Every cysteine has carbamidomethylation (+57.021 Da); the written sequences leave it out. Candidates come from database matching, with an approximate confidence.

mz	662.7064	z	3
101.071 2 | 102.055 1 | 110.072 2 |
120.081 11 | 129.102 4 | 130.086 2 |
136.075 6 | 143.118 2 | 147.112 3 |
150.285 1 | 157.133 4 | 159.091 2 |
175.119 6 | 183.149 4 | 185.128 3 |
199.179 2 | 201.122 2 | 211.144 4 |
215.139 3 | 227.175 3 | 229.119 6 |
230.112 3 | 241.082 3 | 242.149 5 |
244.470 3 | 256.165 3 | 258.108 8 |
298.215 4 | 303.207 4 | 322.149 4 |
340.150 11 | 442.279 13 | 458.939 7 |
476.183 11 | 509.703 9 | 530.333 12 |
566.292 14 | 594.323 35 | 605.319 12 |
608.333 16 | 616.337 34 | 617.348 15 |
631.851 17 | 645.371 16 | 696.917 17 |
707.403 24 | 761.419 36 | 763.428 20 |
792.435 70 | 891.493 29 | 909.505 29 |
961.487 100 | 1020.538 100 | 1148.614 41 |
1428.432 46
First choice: QEVALAILQEVFDNLRK
ID confidence: 0.99
PTMs: none
Error: +1.4 ppm
Order not fixed by the main ion series: Q1-E2, V3-L8, N14-R16
Assigned peaks:
101.071 2 <a1> | 102.055 1 <E immonium> | 110.072 2 <unknown> |
120.081 11 <F immonium> | 129.102 4 <y1-H2O> | 130.086 2 <y1-NH3> |
136.075 6 <unknown> | 143.118 2 <unknown> | 147.112 3 <y1> |
150.285 1 <unknown> | 157.133 4 <AL-CO internal> | 159.091 2 <unknown> |
175.119 6 <unknown> | 183.149 4 <unknown> | 185.128 3 <AL internal> |
199.179 2 <IL-CO internal> | 201.122 2 <EV-CO internal> | 211.144 4 <unknown> |
215.139 3 <unknown> | 227.175 3 <IL internal> | 229.119 6 <EV internal> |
230.112 3 <a2> | 241.082 3 <b2-NH3> | 242.149 5 <LQ internal> |
244.470 3 <unknown> | 256.165 3 <ALA internal> | 258.108 8 <b2> |
298.215 4 <unknown> | 303.207 4 <unknown> | 322.149 4 <unknown> |
340.150 11 <b3-NH3> | 442.279 13 <unknown> | 458.939 7 <unknown> |
476.183 11 <unknown> | 509.703 9 <unknown> | 530.333 12 <y4> |
566.292 14 <y9-NH3++> | 594.323 35 <b6-H2O> | 605.319 12 <unknown> |
608.333 16 <unknown> | 616.337 34 <unknown> | 617.348 15 <unknown> |
631.851 17 <unknown> | 645.371 16 <y5> | 696.917 17 <unknown> |
707.403 24 <b7-H2O> | 761.419 36 <unknown> | 763.428 20 <unknown> |
792.435 70 <y6> | 891.493 29 <y7> | 909.505 29 <unknown> |
961.487 100 <unknown> | 1020.538 100 <y8> | 1148.614 41 <y9> |
1428.432 46 <unknown>

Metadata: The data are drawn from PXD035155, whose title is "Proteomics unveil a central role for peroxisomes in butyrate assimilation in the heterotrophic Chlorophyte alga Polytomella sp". Material from Polytomella sp. SAG 198.80 was analysed. Sample conditions: strain: SAG 198.80; material: cells; medium: HBP medium with butyrate (1 gC/L); time: exponential growth phase. Peptides were produced with trypsin as the protease. Instrument | Q Exactive HF.